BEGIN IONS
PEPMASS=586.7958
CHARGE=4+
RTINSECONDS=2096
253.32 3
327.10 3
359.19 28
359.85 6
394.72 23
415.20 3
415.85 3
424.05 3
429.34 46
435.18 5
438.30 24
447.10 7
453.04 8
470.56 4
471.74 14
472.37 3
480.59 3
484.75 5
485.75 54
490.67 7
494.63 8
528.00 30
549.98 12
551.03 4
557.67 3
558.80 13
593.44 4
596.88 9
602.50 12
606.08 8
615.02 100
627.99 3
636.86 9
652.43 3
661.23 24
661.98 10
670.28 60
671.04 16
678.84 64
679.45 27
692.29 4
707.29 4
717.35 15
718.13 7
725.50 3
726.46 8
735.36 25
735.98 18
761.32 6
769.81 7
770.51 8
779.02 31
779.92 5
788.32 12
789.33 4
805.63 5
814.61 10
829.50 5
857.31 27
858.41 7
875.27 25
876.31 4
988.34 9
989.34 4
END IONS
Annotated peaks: y10++ at 615.02, y11++ at 678.84, y13++ at 779.02, y8++ at 528.00, b5++ at 359.19, b7-H2O at 857.31, y12++ at 735.36, b7 at 875.27, b7++ or b3-H2O at 438.30, b6++ at 394.72, b5 at 717.35, b9++ at 558.80, b10++ at 602.50, b6 at 788.32, b9-H2O++ at 549.98, y14++ at 814.61, b8 at 988.34, b11-H2O++ at 636.86, y12-H2O++ at 726.46, y11+++ at 453.04, y3 at 435.18, y6 at 829.50, y5 at 692.29, b8 M+1 at 989.34, b6 M+1 at 789.33, b7 M+1 at 876.31, b2 at 327.10
Candidates, best first:
1) (cam)-IRENM(ox)ASLQSSPQHQELFR (0.70)
2) IRE(cam)NM(ox)ASLQSSPQHQELFR (0.10)
The doubt is over which residue is modified.

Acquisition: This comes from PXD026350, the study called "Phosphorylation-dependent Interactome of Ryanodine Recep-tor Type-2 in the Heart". Species sampled: Mus musculus. Sample details: material: heart ventricle lysate. Protease used: trypsin. Acquisition details: instrument LTQ Orbitrap Discovery, fragmentation CID. Low-resolution MS/MS; allow 0.5 m/z on fragment masses.